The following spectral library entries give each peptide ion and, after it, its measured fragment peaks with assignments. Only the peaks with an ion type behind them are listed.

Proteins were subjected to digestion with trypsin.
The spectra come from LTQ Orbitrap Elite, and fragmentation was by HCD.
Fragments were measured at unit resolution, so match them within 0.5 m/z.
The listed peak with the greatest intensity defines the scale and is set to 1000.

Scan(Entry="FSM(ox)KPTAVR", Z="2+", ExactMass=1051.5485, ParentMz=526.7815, m_z=[175.05,207.14,235.13,272.16,382.15,409.92,428.21,446.22,453.50,518.05,543.37,544.32,671.49,672.47,818.45], rel_int=[109,66,94,43,65,240,67,111,372,470,1000,218,177,49,66], ann=["y1","a2","b2","y5^2","b3","y7^2","y4-18","y4","y8^2","precursor-18^2","y5","y5 13C","y6","y6 13C","y7"])
Estimated probability: 0.99

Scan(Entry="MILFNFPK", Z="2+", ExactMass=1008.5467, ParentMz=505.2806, m_z=[129.17,147.13,217.17,226.13,244.17,245.13,358.21,391.23,392.26,635.38,652.38,653.41,765.49,766.46,878.55,879.55], rel_int=[31,24,1000,36,219,237,35,72,16,21,211,71,654,268,104,46], ann=["y1-18","y1","a2","y2-18","y2","b2","b3","y3","y3 13C","y5-17","y5","y5 13C","y6","b6","y7","y7 13C"])
Estimated probability: 0.99

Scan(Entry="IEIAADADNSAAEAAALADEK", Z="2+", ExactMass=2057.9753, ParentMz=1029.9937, m_z=[215.12,243.04,258.09,276.17,356.19,391.27,399.24,427.20,428.18,462.22,557.32,575.29,576.25,613.20,646.42,717.44,788.35,789.31,899.56,917.46,918.57,988.53,989.59,1059.56,1060.61,1146.62,1147.65,1260.68,1261.65,1375.64,1376.69,1561.82,1562.70,1632.85,1633.81], rel_int=[250,1000,105,250,396,161,135,257,96,476,116,403,127,99,282,290,373,178,113,210,156,296,235,225,140,226,92,223,168,240,150,263,226,310,334], ann=["a2","b2","y2-18","y2","b3","y3","a4","b4","b4 13C","y4","y5-18","y5","y5 13C","b6","y6","y7","y8","y8 13C","y9-18","y9","y9 13C","y10","y10 13C","y11","y11 13C","y12","y12 13C","y13","y13 13C","y14","y14 13C","y16","y16 13C","y17","y17 13C"])
Estimated probability: 0.99

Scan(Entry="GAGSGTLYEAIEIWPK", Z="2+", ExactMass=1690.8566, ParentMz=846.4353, m_z=[147.01,159.11,227.15,244.15,430.15,543.34,672.44,785.41,985.60,1148.72,1261.75], rel_int=[437,645,356,749,943,362,817,381,1000,812,531], ann=["y1","imm(W)","y2-17","y2","y3","y4","y5","y6","y8","y9","y10"])
Estimated probability: 0.99

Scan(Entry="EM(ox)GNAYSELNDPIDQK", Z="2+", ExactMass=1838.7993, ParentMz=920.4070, m_z=[258.18,259.08,275.16,316.09,390.17,391.24,420.12,430.14,501.16,582.31,600.36,601.32,664.29,682.19,715.33,751.30,769.43,812.48,829.47,925.54,942.53,943.52,1071.52,1158.60,1159.58,1321.72,1322.72,1392.74,1563.72], rel_int=[172,305,192,66,251,61,54,132,607,60,1000,272,85,68,113,50,61,60,216,63,228,99,131,532,264,311,164,75,60], ann=["y2-17","b2-18","y2","b3-18","y3","y3 13C","a4","b4-18","b5-18","y5-18","y5","y5 13C","b6-18","b6","y6","b7-18","b7","y7-17","y7","y8-17","y8","y8 13C","y9","y10","y10 13C","y11","y11 13C","y12","y14"])
Estimated probability: 0.99

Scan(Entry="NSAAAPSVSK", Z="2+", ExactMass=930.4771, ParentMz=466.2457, m_z=[147.09,174.04,184.04,202.08,234.12,255.10,256.06,273.07,327.14,333.18,457.54,499.25,517.31,518.34,588.41,589.34,659.41,660.34,730.49,731.43,817.50], rel_int=[115,467,171,628,199,148,197,346,157,90,257,68,1000,203,502,102,959,308,620,255,109], ann=["y1","a2","b2-18","b2","y2","b3-18","b3-17","b3","b4-17","y3","precursor-18^2","y5-18","y5","y5 13C","y6","y6 13C","y7","y7 13C","y8","y8 13C","y9"])
Estimated probability: 0.99